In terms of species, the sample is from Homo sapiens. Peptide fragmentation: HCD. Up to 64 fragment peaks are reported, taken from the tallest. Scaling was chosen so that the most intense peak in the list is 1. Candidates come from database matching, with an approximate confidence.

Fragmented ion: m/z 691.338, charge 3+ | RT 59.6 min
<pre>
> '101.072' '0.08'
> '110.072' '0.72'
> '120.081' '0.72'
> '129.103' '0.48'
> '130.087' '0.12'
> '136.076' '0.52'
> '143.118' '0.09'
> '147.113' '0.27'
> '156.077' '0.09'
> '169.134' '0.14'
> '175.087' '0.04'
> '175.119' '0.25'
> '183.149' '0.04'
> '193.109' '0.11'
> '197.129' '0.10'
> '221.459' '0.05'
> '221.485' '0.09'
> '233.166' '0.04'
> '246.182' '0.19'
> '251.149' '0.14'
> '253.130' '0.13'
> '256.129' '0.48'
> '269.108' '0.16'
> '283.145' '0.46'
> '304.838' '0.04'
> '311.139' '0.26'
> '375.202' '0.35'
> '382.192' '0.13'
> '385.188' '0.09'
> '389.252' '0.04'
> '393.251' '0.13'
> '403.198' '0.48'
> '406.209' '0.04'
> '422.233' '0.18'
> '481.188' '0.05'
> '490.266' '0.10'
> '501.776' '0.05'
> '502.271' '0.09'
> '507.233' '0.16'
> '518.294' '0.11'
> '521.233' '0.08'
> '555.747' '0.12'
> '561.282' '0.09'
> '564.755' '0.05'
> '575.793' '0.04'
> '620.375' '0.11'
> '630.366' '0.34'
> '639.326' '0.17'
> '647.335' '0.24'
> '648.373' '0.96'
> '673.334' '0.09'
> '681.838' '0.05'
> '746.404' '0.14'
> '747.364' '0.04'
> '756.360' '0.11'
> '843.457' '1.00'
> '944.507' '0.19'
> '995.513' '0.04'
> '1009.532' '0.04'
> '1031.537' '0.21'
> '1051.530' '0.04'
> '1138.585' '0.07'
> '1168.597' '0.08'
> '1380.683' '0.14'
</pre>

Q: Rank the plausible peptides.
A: FYLHMPDHSTPVEETLR
Match confidence: 0.99
Close rivals: none

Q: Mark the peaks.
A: 110.072 = imm(H), 120.081 = imm(F), 136.076 = imm(Y), 169.134 = internal PV-CO, 175.119 = y1+, 197.129 = internal PV, 251.149 = internal LH, 269.108 = internal HM, 283.145 = a2+, 311.139 = b2+, 382.192 = internal LHM, 389.252 = y3+, 406.209 = b3-H2O+, 422.233 = y7++, 481.188 = internal HMPD, 518.294 = y4+, 521.233 = b8++, 555.747 = b9-H2O++, 561.282 = b4+, 564.755 = b9++, 575.793 = y10-H2O++, 647.335 = y5+, 681.838 = y12-H2O++, 746.404 = y6+, 747.364 = y13-H2O++, 756.360 = y13++, 843.457 = y7+, 944.507 = y8+, 1031.537 = y9+, 1168.597 = y10+, 1380.683 = y12+

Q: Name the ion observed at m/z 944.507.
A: The ion at m/z 944.507 is y8+, corresponding to the last 8 residues (TPVEETLR), charge 1+.

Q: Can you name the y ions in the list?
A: y1, y3, y4, y5, y6, y7, y8, y9, y10, y12 and y13.

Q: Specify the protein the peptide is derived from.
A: Aldo-keto reductase family 7 member A3 (AKR7A3, O95154), residues 110 to 126.